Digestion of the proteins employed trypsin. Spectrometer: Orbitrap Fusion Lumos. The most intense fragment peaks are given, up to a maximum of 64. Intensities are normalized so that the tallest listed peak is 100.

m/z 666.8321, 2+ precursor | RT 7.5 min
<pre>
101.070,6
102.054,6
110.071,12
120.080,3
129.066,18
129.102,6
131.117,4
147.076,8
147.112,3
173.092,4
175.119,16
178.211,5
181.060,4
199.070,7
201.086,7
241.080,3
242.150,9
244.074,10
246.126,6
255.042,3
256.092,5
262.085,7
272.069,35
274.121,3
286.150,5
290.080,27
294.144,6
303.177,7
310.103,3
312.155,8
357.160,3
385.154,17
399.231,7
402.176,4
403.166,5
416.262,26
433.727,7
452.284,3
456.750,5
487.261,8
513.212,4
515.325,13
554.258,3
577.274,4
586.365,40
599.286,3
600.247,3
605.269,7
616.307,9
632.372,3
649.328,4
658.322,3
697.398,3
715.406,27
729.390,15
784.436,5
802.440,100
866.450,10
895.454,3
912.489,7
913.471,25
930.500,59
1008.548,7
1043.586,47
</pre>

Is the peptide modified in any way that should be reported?
Yes, it has carbamidomethylation on C2.

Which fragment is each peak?
101.070 Q immonium; 102.054 a1; 173.092 int EA-CO; 175.119 y1; 201.086 int EA; 242.150 int LQ; 246.126 int C[Carbamidomethyl]L-CO; 262.085 a2; 272.069 b2-H2O; 274.121 int C[Carbamidomethyl]L; 286.150 y2-NH3; 290.080 b2; 303.177 y2; 385.154 b3-H2O; 399.231 y3-NH3; 403.166 b3; 416.262 y3; 456.750 y8-H2O++; 513.212 b4-H2O; 515.325 y4; 586.365 y5; 600.247 b5-H2O; 658.322 p-NH3++; 697.398 y6-H2O; 715.406 y6; 784.436 y7-H2O; 802.440 y7; 912.489 y8-H2O; 913.471 y8-NH3; 930.500 y8; 1043.586 y9

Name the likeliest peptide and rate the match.
1. EC[Carbamidomethyl]LQSEAVLQR (confidence 99%)